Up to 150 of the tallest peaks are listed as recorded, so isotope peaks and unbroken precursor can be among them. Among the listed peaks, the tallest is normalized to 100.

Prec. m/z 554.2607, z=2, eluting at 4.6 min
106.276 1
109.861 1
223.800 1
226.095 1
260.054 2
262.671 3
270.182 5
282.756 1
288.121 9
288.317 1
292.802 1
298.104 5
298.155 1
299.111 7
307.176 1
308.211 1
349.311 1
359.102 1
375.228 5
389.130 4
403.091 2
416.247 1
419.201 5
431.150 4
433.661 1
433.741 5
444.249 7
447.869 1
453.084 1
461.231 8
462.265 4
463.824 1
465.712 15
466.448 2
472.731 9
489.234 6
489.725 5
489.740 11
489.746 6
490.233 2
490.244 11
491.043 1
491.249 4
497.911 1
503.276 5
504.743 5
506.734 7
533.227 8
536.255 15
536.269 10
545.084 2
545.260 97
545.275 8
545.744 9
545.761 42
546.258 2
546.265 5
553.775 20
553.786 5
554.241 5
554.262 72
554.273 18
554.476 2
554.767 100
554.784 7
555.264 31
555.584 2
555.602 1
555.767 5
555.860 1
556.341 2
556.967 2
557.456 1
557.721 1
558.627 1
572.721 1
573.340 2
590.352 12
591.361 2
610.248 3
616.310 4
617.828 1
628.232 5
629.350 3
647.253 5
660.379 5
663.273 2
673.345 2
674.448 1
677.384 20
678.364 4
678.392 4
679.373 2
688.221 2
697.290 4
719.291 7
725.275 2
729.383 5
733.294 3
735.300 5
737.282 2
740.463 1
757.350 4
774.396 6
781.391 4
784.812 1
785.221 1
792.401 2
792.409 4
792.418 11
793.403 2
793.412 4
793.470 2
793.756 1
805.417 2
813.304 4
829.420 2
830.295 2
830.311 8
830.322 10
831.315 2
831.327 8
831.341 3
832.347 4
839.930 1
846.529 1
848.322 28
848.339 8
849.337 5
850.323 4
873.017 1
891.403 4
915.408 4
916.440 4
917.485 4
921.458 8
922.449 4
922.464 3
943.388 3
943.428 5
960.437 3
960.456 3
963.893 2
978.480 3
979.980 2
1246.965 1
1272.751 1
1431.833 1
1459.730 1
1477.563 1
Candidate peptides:
1. EGEDSKSDLK | 99%
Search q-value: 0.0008
Observed mass: 1106.507 Da
Residues whose order the peaks leave open: L9-K10
Peak assignments: 375.228: y3, 462.265: y4, 590.352: y5, 677.384: y6, 792.409: y7, 921.458: y8, 461.231: y8++, 978.480: y9, 489.740: y9++, 431.150: b4, 733.294: b7, 848.322: b8, 444.249: y4-H2O, 774.396: y7-H2O, 960.456: y9-H2O, 298.104: b3-H2O, 830.311: b8-H2O, 943.388: b9-H2O, 288.121: a3, 545.260: precursor-H2O++, 545.744: precursor-NH3++, 554.262: precursor++, 389.130: GEDS internal, 490.244: y9++ 13C, 545.761: precursor-H2O++ 13C, 546.258: precursor-H2O++ 13C2, 546.265: precursor-H2O++ 13C2, 591.361: y5 13C, 678.392: y6 13C, 831.315: b8-H2O 13C, 922.464: y8 13C

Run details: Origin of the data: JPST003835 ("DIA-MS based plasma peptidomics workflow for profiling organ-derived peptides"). Derived from Mus musculus. Sample conditions: material: liver; extract: endogenous peptide extract. Protease treatment was omitted before the peptides were measured. Instrument = timsTOF HT.